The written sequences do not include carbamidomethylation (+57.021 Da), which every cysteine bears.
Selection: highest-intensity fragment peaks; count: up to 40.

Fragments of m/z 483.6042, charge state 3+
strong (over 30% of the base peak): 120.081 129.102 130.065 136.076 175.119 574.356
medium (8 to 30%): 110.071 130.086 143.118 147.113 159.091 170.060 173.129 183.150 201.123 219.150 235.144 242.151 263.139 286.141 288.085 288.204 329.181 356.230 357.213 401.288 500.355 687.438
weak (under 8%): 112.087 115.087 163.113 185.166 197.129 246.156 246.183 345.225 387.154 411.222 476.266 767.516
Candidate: VYVDDGLISLQVK
Reliability: 90%
Also possible: none
Modifications: none
Molecular formula: C66H109N15O21
Calculated monoisotopic mass: 1447.7922 Da
Precursor mass error: -1.0 ppm
Intensity explained: 39%
Backbone bonds with an ion: 5 of 12
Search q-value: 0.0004
Neutral mass: 1447.791 Da
Order not shown by the fragments: V1-Y2, V3-L7, S9-Q11
Annotation:
mz,ion
129.10,y1-18
130.09,y1-17
136.08,imm Y
147.11,y1
235.14,a2
246.18,y2
263.14,b2
286.14,int. DGL
288.09,int. DDG
329.18,int. SLQ
356.23,y3-18
357.21,y3-17
387.15,int. VDDG
574.36,y5
687.44,y6

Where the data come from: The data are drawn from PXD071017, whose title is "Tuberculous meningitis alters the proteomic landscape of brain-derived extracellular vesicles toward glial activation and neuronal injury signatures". Sample organism: Oryctolagus cuniculus. Conditions of this sample: material: brain-derived extracellular vesicles. The digest was prepared with trypsin. The instrument was Orbitrap Exploris 240.